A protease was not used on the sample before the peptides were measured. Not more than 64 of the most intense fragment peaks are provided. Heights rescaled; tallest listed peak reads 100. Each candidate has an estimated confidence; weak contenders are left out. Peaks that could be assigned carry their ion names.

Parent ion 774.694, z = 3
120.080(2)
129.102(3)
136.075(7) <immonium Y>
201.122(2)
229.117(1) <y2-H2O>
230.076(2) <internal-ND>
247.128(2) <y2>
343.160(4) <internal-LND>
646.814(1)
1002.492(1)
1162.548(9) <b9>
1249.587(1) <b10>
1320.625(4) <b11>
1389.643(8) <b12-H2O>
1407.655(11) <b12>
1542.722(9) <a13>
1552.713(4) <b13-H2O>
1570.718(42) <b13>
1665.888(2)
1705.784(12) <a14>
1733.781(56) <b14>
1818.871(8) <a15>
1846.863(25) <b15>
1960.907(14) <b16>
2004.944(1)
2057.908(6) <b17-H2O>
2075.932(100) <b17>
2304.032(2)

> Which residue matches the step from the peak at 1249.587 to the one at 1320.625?
Gap of 71.038 observed, consistent with residue mass 71.037 for alanine (A).

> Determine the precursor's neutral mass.
Computed: 2321.060 Da. Method: (m/z − 1.00728) × 3.

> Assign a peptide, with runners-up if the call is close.
RSREYQLNDSASYYLNDLD
Match confidence: secure
Could also be: none close

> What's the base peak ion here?
mz=2075.932; ion=b17; description=the first 17 residues (RSREYQLNDSASYYLND), charge 1+

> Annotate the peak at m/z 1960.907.
The m/z 1960.907 peak is b16, meaning the first 16 residues (RSREYQLNDSASYYLN), charge 1+.

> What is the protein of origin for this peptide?
Guanine nucleotide binding protein (G protein), alpha inhibiting activity polypeptide 3 (GNAI3, Q3ZCA7), residues 142 to 160.